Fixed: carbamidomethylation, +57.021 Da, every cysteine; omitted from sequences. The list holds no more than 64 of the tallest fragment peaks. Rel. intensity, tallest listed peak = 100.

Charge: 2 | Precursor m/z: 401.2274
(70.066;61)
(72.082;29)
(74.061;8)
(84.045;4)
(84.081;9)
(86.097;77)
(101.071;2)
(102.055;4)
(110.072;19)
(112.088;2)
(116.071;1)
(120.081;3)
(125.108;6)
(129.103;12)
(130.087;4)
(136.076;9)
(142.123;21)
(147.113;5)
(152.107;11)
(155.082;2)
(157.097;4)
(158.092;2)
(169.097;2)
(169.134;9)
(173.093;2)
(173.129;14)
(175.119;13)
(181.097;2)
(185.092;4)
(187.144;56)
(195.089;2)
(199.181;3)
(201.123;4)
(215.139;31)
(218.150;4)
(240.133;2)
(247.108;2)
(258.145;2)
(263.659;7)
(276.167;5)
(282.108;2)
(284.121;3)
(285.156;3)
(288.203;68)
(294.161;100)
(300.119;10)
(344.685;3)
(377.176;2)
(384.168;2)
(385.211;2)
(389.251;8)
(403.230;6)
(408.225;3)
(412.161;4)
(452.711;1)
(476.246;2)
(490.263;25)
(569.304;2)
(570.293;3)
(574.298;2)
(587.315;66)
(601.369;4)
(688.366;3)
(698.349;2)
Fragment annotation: 175.119 is y1 +R | 288.203 is y2 +I | 403.230 is y3 +D | 490.263 is y4 +S | 587.315 is y5 +P | 294.161 is y5++ | 688.366 is y6 +T | 344.685 is y6++ | 215.139 is b2 +LT | 158.092 is y1-NH3 | 569.304 is y5-H2O | 570.293 is y5-NH3 | 285.156 is y5-H2O++ | 187.144 is a2 | 157.097 is internal-PS-CO | 185.092 is internal-PS | 282.108 is internal-PSD-H2O | 300.119 is internal-PSD | 70.066 is imm. P | 74.061 is imm. T | 86.097 is imm. L/I | 112.088 is imm. R-NH3
Proposed peptide: LTPSDIR
Posterior probability: 99%
Alternative assignments: -
Modified residues: none
Formula: C34H60N10O12
Monoisotopic mass: 800.4392 Da
Bond coverage: 6 of 6
Protein match: PTS mannose transporter subunit IID (manZ, A0A6L9JXA6)
Position in protein: 20-26
Observed mass: 800.440 Da

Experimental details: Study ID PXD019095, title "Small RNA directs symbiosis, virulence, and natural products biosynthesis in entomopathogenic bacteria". Sampled organism(s): Photorhabdus laumondii. The proteins underwent trypsin digestion. Instrument used: Q Exactive.